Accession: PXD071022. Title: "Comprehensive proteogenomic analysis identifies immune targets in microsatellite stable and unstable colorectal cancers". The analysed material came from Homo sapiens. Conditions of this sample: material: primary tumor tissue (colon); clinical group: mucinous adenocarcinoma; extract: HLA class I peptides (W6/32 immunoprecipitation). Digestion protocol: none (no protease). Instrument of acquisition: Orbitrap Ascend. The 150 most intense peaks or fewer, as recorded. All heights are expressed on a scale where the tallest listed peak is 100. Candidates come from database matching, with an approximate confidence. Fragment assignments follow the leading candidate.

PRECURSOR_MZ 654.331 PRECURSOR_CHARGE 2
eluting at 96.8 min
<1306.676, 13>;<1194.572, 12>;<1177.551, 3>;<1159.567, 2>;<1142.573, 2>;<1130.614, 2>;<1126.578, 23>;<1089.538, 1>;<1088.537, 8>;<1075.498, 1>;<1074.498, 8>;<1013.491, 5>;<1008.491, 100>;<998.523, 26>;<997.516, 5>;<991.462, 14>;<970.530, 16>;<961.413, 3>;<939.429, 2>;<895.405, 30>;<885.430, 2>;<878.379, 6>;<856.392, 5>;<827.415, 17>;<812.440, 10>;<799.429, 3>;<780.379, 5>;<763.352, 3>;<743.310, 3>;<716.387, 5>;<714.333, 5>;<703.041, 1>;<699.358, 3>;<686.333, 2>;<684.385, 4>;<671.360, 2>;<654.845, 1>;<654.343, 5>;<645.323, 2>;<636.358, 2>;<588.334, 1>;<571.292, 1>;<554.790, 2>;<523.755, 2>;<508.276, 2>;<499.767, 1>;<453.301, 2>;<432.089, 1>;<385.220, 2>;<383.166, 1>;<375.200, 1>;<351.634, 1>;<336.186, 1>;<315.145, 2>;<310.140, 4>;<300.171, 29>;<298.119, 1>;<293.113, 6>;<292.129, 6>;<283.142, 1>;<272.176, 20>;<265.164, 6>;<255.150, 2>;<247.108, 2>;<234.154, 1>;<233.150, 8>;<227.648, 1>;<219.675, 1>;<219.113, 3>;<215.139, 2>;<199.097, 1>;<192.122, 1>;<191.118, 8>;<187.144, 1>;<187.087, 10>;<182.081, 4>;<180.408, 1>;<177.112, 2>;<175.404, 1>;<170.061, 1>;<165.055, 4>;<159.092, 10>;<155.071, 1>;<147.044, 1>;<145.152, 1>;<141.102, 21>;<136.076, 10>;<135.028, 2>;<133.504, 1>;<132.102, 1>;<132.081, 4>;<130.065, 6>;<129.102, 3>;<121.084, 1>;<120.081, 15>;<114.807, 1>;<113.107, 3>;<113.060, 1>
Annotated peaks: 182.081 [y1 +Y], 310.140 [y2 +Q], 780.379 [y5 +RQW], 895.405 [y6 +D], 1008.491 [y7 +I], 1194.572 [y8 +W], 300.171 [b2 +LW], 684.385 [b5 +IDR], 812.440 [b6 +Q], 998.523 [b7 +W], 499.767 [b7²⁺], 1126.578 [b8 +Q], 292.129 [y2-H2O], 293.113 [y2-NH3], 763.352 [y5-NH3], 878.379 [y6-NH3], 991.462 [y7-NH3], 1177.551 [y8-NH3], 554.790 [b8-H2O²⁺], 272.176 [a2], 970.530 [a7], 645.323 [precursor-H2O²⁺], 315.145 [internal QW], 385.220 [internal IDR], 136.076 [imm. Y], 159.092 [imm. W]
Ranking:
1. LWIDRQWQY | 0.99
PTMs: none
Elemental formula: C63H86N16O15
Calculated mass: 1306.6459 Da
Cleavages seen: 8 of 8
Taxon: Homo sapiens
Order taken from the database: none